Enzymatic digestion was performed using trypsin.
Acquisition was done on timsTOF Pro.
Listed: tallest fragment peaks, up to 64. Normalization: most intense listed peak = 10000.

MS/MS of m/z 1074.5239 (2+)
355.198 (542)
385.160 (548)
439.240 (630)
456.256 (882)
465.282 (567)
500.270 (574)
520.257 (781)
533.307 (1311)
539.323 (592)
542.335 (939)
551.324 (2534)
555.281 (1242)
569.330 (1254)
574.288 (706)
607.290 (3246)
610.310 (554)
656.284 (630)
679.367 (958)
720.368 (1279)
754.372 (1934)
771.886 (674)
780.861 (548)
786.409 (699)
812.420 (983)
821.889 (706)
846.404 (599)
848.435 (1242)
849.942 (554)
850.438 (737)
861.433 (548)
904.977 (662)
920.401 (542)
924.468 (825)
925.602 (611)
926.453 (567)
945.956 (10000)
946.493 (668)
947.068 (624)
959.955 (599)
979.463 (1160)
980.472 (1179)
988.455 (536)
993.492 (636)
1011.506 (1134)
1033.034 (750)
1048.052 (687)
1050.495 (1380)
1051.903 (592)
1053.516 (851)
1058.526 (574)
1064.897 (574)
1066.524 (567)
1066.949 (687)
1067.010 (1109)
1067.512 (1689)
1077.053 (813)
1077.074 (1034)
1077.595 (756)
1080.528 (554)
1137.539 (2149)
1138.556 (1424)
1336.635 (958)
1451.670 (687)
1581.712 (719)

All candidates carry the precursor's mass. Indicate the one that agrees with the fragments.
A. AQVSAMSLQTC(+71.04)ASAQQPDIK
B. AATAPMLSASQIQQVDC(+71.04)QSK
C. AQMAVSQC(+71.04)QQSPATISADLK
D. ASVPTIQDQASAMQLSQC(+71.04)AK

ASVPTIQDQASAMQLSQC(+71.04)AK, labeled D. Count the b and y ions that match: 1 for A, 0 for B, 0 for C and 14 for D.

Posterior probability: 0.99
Fragment assignments: b4+ at 355.20; y4+ at 520.26; b6-H2O+ at 551.32; internal PTIQD at 555.28; b6+ at 569.33; y5+ at 607.29; b7-H2O+ at 679.37; y6+ at 720.37; b8+ at 812.42; y7+ at 848.44; y17++ at 945.96; y8+ at 979.46; y8+ isotope at 980.47; b10-H2O+ at 993.49; b10+ at 1011.51; y9+ at 1050.50; b11-H2O+ at 1080.53; y10+ at 1137.54; y12+ at 1336.64; y13+ at 1451.67